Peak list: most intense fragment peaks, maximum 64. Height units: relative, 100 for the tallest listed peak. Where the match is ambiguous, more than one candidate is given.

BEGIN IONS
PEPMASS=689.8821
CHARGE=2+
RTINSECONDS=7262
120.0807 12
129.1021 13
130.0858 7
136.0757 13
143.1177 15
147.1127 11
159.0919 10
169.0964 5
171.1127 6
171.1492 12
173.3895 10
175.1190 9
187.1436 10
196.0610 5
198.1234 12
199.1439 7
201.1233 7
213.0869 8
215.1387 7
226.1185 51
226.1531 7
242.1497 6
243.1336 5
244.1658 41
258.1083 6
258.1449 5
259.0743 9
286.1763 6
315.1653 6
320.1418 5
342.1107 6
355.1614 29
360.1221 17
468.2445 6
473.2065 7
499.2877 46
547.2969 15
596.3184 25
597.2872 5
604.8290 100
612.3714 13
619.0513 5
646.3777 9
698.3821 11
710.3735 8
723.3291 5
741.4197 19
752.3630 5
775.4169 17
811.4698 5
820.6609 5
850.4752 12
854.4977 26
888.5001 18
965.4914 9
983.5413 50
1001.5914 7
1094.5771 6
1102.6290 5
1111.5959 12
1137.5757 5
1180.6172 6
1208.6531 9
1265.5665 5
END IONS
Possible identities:
1) GLPQELELPSAPK (prob. 99%)
Formula: C62H103N15O20 | Monoisotopic mass: 1377.7504 Da | Error: -0.5 ppm | Measured neutral mass: 1377.750 Da | Cleavage: one end was not made by the enzyme | Residues whose order the peaks leave open: G1-L2, P9-A11
Annotated peaks:
mz,ion
604.8290,y(11)^2+
226.1185,int(PQ)
983.5413,y(9)
499.2877,y(5)
244.1658,y(2)
355.1614,int(PQE)
854.4977,y(8)
596.3184,y(11)-NH3^2+
741.4197,y(7)
143.1177,a(2)
547.2969,y(10)-H2O^2+
129.1021,y(1)-H2O
612.3714,y(6)
198.1234,int(PQ-CO)
1111.5959,y(10)
147.1127,y(1)
1208.6531,y(11)
710.3735,int(PQELEL)
215.1387,int(EL-CO)
226.1531,y(2)-H2O
130.0858,y(1)-NH3
171.1127,b(2)
468.2445,int(LPQE)
258.1083,int(QE)
1094.5771,y(10)-NH3
243.1336,int(EL)
169.0964,int(AP)
597.2872,int(PQELE)

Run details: Label-free metaproteomics of stool microbes from healthy volunteers and ulcerative colitis patients, run in parallel with 16S rRNA sequencing, to find proteins differing between the groups. A subset of samples was also enriched with a biotinylated fluorophosphonate probe to profile active serine hydrolases. Sample details: organism: human gut microbiota; material: fecal microbes (stool). Digestion enzyme: trypsin. Fragmentation by HCD; spectra measured on Orbitrap Fusion.